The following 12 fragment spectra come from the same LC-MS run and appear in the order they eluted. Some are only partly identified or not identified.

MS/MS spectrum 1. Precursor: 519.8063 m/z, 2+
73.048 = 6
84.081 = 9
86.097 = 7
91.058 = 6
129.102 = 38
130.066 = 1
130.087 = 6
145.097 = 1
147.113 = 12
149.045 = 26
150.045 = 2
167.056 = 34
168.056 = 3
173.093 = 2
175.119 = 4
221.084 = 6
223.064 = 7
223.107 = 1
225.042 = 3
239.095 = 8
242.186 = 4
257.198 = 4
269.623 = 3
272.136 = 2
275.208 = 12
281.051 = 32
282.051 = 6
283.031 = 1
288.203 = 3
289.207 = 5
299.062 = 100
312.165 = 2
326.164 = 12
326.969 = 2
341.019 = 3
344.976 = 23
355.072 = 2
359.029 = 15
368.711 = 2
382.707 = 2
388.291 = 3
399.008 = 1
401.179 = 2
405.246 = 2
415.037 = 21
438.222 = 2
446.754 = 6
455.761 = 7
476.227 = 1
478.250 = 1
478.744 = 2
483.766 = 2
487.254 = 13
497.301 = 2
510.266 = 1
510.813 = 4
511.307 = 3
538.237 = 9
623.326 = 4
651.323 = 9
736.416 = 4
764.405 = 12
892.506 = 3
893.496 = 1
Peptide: RDEHLLKK
Reliability: confident, 99%
Elemental formula: C45H79N15O13
Theoretical neutral mass: 1037.5982 Da
Intensity explained: 29%
Bonds covered: 6 of 7
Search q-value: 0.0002
Observed mass: 1037.598 Da
Residues whose order the peaks leave open: R1-D2
Annotated peaks:
mz,ion
84.081,imm. K-17
86.097,imm. L/I
129.102,y1-18
130.087,y1-17
147.113,y1
257.198,y2-18
269.623,b4^2+
272.136,b2
275.208,y2
326.164,b5^2+
382.707,b6^2+
388.291,y3
401.179,b3
446.754,b7^2+
538.237,b4
623.326,a5
651.323,b5
764.405,b6
892.506,b7

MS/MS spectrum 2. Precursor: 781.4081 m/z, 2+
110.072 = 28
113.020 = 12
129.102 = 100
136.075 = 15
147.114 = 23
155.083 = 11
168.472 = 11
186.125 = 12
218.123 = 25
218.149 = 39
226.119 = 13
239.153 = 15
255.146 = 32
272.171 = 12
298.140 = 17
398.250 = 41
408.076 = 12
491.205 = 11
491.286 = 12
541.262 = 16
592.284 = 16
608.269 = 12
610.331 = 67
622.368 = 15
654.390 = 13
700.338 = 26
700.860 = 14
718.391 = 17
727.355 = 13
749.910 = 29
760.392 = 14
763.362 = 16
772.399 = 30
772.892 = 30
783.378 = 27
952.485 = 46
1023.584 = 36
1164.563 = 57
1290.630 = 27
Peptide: AAVRPDGDSAPGPVPR
Reliability: fairly confident, 90%
Elemental formula: C66H108N22O22
Theoretical neutral mass: 1560.8009 Da
Intensity explained: 36%
Bonds covered: 4 of 15
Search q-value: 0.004
Observed mass: 1560.802 Da
Residues whose order the peaks leave open: A1-R4, P5-D6, G7-A10, P11-V14, P15-R16
Annotated peaks:
mz,ion
226.119,int. APG
255.146,y2-17
272.171,y2
398.250,b4
610.331,b6
622.368,y6
772.399,prec-18^2+
772.892,prec-17^2+
952.485,y10
1164.563,y12

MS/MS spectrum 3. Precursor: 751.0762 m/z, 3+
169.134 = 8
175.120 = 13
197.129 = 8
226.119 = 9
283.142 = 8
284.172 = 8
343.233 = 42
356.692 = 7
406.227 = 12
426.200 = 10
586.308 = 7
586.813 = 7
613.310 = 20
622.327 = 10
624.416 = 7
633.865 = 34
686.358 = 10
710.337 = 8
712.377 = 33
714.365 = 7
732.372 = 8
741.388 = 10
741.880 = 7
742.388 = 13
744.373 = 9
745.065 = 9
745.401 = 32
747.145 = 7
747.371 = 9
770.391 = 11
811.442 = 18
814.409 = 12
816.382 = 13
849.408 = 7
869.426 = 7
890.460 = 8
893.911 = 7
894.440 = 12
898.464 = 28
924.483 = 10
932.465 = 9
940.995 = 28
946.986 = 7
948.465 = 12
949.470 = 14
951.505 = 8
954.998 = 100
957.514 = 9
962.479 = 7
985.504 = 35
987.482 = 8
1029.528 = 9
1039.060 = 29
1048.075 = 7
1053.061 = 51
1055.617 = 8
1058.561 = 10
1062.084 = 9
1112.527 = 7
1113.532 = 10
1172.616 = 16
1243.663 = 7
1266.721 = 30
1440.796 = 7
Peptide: RPTSNGVVSSPNSTSRPALPVK
Reliability: fairly confident, 90%
Elemental formula: C95H163N31O32
Theoretical neutral mass: 2250.2080 Da
Intensity explained: 58%
Bonds covered: 10 of 21
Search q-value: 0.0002
Observed mass: 2250.207 Da
Residues whose order the peaks leave open: P2-G6, P11-N12, S13-R16, P17-L19, P20-V21
Annotated peaks:
mz,ion
169.134,int. PV-28
197.129,int. PV
343.233,y3
356.692,b7^2+
406.227,b8^2+
613.310,b6
624.416,y6
633.865,y12^2+
712.377,b7
745.065,prec-18^3+
745.401,prec-17^3+
811.442,b8
814.409,b16^2+
898.464,b9
954.998,b19^2+
957.514,a10
985.504,b10
1039.060,y21-18^2+
1048.075,y21^2+
1053.061,b21^2+
1055.617,y10
1266.721,y12
1440.796,y14

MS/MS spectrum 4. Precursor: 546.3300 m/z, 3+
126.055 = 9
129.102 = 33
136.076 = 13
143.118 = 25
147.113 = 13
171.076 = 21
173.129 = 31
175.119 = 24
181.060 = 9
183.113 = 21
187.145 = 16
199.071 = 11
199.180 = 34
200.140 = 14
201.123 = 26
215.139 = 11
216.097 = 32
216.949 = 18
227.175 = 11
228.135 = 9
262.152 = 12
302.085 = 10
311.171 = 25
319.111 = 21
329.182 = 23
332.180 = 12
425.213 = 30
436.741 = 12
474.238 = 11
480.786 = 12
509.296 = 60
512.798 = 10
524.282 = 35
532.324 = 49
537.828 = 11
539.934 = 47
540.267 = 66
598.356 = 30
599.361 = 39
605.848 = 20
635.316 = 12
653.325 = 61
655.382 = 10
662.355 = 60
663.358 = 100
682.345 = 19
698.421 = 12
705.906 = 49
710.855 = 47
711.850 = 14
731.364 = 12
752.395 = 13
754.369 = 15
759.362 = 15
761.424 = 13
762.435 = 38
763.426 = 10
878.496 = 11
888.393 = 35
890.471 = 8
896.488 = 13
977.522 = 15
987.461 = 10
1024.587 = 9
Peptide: IITVSVKEDVHLRK
Reliability: confident, 99%
Elemental formula: C73H129N21O21
Theoretical neutral mass: 1635.9672 Da
Intensity explained: 14%
Bonds covered: 6 of 13
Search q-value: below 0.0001
Observed mass: 1635.968 Da
Residues whose order the peaks leave open: S5-V6, E8-R13
Annotated peaks:
mz,ion
129.102,y1-18
147.113,y1
199.180,a2
200.140,y3-17^2+
227.175,b2
512.798,y8^2+
605.848,y10^2+
655.382,y11^2+
705.906,y12^2+
896.488,y7
1024.587,y8

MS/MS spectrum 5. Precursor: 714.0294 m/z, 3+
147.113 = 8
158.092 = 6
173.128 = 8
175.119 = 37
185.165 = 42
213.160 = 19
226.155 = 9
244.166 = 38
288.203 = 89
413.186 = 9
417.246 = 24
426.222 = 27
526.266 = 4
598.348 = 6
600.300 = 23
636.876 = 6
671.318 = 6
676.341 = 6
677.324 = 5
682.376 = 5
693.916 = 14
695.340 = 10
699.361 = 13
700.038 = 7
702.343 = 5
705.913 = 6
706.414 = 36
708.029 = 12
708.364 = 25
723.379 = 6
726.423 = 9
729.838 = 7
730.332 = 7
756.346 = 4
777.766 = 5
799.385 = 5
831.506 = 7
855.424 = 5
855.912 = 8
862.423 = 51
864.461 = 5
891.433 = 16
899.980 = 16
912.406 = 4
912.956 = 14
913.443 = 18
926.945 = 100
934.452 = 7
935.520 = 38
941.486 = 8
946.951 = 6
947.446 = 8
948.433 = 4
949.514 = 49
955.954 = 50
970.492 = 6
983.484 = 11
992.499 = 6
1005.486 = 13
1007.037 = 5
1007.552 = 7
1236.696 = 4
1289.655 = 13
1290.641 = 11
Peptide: LVEAIRTNYNDRYDEIR
Reliability: fairly confident, 90%
Elemental formula: C92H146N28O31
Theoretical neutral mass: 2139.0709 Da
Intensity explained: 58%
Bonds covered: 9 of 16
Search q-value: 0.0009
Observed mass: 2139.066 Da
Residues whose order the peaks leave open: A4-R6, T7-D11, Y13-D14
Annotated peaks:
mz,ion
158.092,y1-17
175.119,y1
185.165,a2
213.160,b2
288.203,y2
417.246,y3
426.222,y6^2+
600.300,y14^3+
676.341,y16^3+
677.324,y5-18
695.340,y5
708.029,prec-18^3+
708.364,prec-18^3+ isotope
723.379,b12^2+
729.838,y11^2+
855.424,y13-18^2+
855.912,y13-17^2+
862.423,b14^2+
891.433,y14-17^2+
926.945,b15^2+
955.954,y15-17^2+
983.484,b16^2+
1005.486,y16-17^2+
1289.655,b11

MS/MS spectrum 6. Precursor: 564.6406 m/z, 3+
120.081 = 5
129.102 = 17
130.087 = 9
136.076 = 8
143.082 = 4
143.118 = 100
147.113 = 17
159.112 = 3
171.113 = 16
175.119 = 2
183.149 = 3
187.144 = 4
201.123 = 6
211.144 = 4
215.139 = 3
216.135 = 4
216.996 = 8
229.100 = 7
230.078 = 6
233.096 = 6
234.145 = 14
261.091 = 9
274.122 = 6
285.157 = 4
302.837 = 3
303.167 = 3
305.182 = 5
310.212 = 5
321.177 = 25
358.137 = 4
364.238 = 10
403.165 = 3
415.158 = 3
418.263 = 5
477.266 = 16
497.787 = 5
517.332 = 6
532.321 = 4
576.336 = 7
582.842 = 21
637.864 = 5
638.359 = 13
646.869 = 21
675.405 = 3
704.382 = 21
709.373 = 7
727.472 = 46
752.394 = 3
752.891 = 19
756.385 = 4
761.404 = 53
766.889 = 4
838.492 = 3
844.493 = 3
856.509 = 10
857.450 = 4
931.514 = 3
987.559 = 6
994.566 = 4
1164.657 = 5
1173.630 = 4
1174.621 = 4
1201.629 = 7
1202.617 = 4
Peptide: GINDQGLYRVVGVSSK
Reliability: confident, 99%
Elemental formula: C73H122N22O24
Theoretical neutral mass: 1690.9002 Da
Intensity explained: 66%
Bonds covered: 11 of 15
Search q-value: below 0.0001
Observed mass: 1690.900 Da
Residues whose order the peaks leave open: G1-I2, G6-L7, Y8-R9, G12-V13
Annotated peaks:
mz,ion
129.102,y1-18
130.087,y1-17
136.076,imm. Y
143.118,a2
147.113,y1
171.113,b2
216.135,y2-18
230.078,int. ND
234.145,y2
285.157,b3
303.167,y3-18
321.177,y3
358.137,int. NDQ
415.158,int. NDQG
477.266,y5
497.787,y9^2+
532.321,int. LYRV
576.336,y6
582.842,y11^2+
637.864,y12-18^2+
638.359,y12-17^2+
646.869,y12^2+
675.405,y7
704.382,y13^2+
752.394,y14-18^2+
752.891,y14-17^2+
761.404,y14^2+
994.566,y9
Likely co-fragmented peptide: AAMEPIVISAK, 2+, precursor 565.32. Ions: b2 143.082, b3 274.122, y3 305.182, b4 403.165, y4 418.263, y5 517.332, y7 727.472, y8 856.509, y9 987.559

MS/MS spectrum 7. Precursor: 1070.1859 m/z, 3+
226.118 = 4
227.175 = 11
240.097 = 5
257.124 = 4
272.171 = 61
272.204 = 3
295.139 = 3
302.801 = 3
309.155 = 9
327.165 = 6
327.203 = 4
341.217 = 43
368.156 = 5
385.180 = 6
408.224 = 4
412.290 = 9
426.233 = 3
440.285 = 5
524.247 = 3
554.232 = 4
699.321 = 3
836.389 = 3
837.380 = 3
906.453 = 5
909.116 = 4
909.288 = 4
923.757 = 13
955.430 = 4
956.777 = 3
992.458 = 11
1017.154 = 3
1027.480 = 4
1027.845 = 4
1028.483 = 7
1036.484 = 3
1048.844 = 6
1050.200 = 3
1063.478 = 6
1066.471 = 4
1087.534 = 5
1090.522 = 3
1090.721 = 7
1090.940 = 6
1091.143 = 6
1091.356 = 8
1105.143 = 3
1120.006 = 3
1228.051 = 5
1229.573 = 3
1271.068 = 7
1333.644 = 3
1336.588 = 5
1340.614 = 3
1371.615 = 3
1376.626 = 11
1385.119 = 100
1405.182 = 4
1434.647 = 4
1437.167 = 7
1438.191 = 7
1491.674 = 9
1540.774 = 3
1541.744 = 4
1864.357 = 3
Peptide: ILNVPMSSQLAANHWNQQQAEQEERMR
Reliability: fairly confident, 90%
Elemental formula: C134H214N44O44S2
Theoretical neutral mass: 3207.5302 Da
Intensity explained: 47%
Bonds covered: 8 of 26
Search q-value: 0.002
Observed mass: 3207.536 Da
Residues whose order the peaks leave open: S7-Q9, N13-R27
Annotated peaks:
mz,ion
227.175,b2
257.124,int. QQ
341.217,b3
385.180,int. QQQ
412.290,a4
440.285,b4
956.777,y24^3+
992.458,y15^2+
1063.478,y17^2+
1120.006,y18^2+
1271.068,y21^2+
1336.588,y22^2+
1376.626,y23-17^2+
1385.119,y23^2+
1434.647,y24^2+
1491.674,y25^2+

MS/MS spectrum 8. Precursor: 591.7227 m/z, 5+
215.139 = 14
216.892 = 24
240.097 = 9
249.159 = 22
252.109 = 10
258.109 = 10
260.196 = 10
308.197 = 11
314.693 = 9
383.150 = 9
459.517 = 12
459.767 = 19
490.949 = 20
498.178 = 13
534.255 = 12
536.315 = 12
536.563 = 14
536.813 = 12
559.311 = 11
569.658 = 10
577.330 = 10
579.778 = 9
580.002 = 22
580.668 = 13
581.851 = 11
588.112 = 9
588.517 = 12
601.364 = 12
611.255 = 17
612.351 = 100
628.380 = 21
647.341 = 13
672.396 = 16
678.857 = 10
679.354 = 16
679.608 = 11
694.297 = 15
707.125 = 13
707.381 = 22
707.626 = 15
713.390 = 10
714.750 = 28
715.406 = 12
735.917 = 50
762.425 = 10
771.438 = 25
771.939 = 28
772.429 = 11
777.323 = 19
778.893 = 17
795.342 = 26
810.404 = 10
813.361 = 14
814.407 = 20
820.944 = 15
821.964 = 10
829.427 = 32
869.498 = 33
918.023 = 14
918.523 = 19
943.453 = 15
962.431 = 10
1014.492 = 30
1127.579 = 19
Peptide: NHMDITTPPLPPVAPEVLRVAEHRHK
Reliability: fairly confident, 90%
Elemental formula: C131H212N40O36S
Theoretical neutral mass: 2953.5709 Da
Intensity explained: 44%
Bonds covered: 10 of 25
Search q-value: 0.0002
Observed mass: 2953.577 Da
Residues whose order the peaks leave open: N1-H2, P8-L10, P12-V13, P15-E22, H23-K26
Annotated peaks:
mz,ion
252.109,b2
308.197,int. PPL
383.150,b3
490.949,y12^3+
498.178,b4
577.330,y4
580.002,y15^3+
588.112,prec-18^5+
611.255,b5
612.351,y16^3+
694.297,b6-18
714.750,y19^3+
735.917,y12^2+
762.425,y13-18^2+
771.438,y13^2+
771.939,y13^2+ isotope
795.342,b7-18
813.361,b7
869.498,y15^2+
918.023,y16^2+
918.523,y16^2+ isotope

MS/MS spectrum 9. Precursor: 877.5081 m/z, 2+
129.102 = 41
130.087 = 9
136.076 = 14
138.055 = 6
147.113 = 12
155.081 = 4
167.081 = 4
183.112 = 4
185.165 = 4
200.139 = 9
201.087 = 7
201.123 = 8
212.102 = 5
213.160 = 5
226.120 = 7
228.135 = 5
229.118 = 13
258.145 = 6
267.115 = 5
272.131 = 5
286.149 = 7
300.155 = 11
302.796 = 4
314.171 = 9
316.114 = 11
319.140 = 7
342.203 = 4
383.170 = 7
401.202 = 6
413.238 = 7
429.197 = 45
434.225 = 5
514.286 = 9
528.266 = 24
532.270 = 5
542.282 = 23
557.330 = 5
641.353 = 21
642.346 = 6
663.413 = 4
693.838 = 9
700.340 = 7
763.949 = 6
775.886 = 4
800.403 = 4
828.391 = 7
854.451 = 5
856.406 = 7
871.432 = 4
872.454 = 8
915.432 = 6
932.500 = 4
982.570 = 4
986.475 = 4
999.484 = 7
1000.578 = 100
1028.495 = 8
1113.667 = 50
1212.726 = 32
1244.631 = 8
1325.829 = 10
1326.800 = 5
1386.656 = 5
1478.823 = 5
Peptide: IDAELVLPTIRSAVEK
Reliability: fairly confident, 90%
Elemental formula: C78H136N20O25
Theoretical neutral mass: 1752.9985 Da
Intensity explained: 65%
Bonds covered: 7 of 15
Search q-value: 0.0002
Observed mass: 1753.002 Da
Residues whose order the peaks leave open: I1-D2, P8-E15
Annotated peaks:
mz,ion
129.102,y1-18
130.087,y1-17
147.113,y1
185.165,int. LV-28
201.087,int. AE
201.123,a2
213.160,int. LV
229.118,b2
258.145,y2-18
300.155,b3
314.171,int. AEL
316.114,int. DAE
342.203,int. ELV
401.202,a4
413.238,int. AELV
429.197,b4
514.286,a5
542.282,b5
557.330,y10^2+
641.353,b6
663.413,y12^2+
982.570,y9-18
1000.578,y9
1113.667,y10
1212.726,y11
1325.829,y12

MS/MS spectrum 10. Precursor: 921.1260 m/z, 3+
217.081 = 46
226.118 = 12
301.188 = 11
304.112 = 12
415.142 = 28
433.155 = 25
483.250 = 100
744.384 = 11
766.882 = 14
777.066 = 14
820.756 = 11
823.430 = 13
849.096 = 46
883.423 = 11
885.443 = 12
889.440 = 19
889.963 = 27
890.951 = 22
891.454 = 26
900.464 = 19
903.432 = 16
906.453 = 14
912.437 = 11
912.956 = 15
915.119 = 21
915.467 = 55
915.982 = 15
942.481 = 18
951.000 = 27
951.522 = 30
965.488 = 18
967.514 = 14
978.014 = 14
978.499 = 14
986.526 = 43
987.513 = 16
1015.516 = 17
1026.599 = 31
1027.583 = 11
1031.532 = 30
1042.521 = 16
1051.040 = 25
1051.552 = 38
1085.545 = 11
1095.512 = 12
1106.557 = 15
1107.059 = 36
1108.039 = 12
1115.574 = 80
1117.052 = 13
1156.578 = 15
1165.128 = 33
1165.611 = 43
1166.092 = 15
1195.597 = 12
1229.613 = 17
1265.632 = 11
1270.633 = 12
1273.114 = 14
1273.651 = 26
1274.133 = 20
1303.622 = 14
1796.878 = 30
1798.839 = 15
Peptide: SESEVEEAAAIIAQRPDNPREFFR
Reliability: fairly confident, 90%
Elemental formula: C119H185N35O41
Theoretical neutral mass: 2760.3467 Da
Intensity explained: 48%
Bonds covered: 10 of 23
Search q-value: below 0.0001
Observed mass: 2760.356 Da
Residues whose order the peaks leave open: S1-E2, A9-I11, A13-D17, N18-R24
Annotated peaks:
mz,ion
217.081,b2
304.112,b3
415.142,b4-18
433.155,b4
483.250,y7^2+
766.882,y12^2+
823.430,y13^2+
849.096,y22^3+
915.119,prec-18^3+
942.481,y16-17^2+
951.000,y16^2+
965.488,y7
978.014,y17-17^2+
986.526,y17^2+
1042.521,y18-17^2+
1051.040,y18^2+
1106.557,y19-18^2+
1107.059,y19-17^2+
1115.574,y19^2+
1156.578,y20-17^2+
1165.128,y20^2+
1229.613,b12
1796.878,b17

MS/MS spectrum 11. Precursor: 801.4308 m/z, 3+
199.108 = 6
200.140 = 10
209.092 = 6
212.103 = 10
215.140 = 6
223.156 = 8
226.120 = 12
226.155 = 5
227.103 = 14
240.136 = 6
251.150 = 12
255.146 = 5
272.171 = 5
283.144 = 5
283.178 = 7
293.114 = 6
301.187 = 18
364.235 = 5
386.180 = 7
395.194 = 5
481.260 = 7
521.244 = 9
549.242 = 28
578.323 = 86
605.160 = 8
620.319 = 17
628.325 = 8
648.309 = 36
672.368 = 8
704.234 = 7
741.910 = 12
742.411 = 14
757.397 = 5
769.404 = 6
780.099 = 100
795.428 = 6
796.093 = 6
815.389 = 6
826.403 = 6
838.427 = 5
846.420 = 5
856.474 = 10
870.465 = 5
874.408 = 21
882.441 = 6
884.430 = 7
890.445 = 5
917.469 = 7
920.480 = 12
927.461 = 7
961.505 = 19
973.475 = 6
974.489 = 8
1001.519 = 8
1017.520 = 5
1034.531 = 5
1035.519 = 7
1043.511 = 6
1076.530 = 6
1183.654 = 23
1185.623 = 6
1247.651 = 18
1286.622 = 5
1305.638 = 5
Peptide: IRFM[Oxidation]LQDVLDLRQSNWVPR
Reliability: tentative, 60%
Observed mass: 2401.271 Da
Annotated peaks:
mz,ion
255.146,y2-17
272.171,y2
578.323,y9^2+
672.368,b11-17^2+
741.910,y12^2+
742.411,y12^2+ isotope
780.099,prec-64^3+
795.428,prec-18^3+
856.474,b7-64
920.480,b7
1001.519,b8-18
1183.654,b10-64
1247.651,b10

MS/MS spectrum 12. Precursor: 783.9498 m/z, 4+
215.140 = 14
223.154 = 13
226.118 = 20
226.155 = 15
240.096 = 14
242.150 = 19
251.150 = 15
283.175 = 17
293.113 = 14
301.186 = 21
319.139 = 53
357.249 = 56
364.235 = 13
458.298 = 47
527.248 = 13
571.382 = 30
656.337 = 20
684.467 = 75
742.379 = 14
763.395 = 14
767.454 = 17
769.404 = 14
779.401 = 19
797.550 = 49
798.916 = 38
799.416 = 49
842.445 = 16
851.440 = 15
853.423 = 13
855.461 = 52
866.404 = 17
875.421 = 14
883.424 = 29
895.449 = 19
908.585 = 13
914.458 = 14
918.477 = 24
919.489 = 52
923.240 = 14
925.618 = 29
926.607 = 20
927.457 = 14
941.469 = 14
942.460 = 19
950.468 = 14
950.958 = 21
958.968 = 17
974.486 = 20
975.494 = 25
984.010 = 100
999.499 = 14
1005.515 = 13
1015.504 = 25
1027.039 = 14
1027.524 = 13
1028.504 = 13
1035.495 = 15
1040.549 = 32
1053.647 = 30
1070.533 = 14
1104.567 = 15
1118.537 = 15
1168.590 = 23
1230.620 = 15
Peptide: SLEKDVLEGGNLRNALQELQQIIITPIK
Reliability: fairly confident, 90%
Elemental formula: C138H238N38O44
Theoretical neutral mass: 3131.7554 Da
Intensity explained: 51%
Bonds covered: 12 of 27
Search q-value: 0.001
Observed mass: 3131.770 Da
Residues whose order the peaks leave open: S1-N14, P26-K28
Annotated peaks:
mz,ion
215.140,int. IT
242.150,int. LQ
357.249,y3
458.298,y4
571.382,y5
656.337,b18^3+
684.467,y6
763.395,b14^2+
779.401,b21^3+
797.550,y7
798.916,b15^2+
799.416,b15^2+ isotope
855.461,b16^2+
908.585,y8-17
919.489,b17^2+
925.618,y8
975.494,b18-17^2+
984.010,b18^2+
1040.549,b19^2+
1053.647,y9
1104.567,b20^2+

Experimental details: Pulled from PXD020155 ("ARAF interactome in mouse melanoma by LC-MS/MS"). Source organism: Mus musculus. Recorded for this sample: strain: NRAS-mutated mouse melanoma cells; material: cultured melanoma cells; medium: HAM F-12 with 10% fetal bovine serum; extract: anti-ARAF immunoprecipitation, on-bead tryptic digest. The enzyme used for digestion was trypsin. Recorded with HCD fragmentation (instrument: Q Exactive HF-X).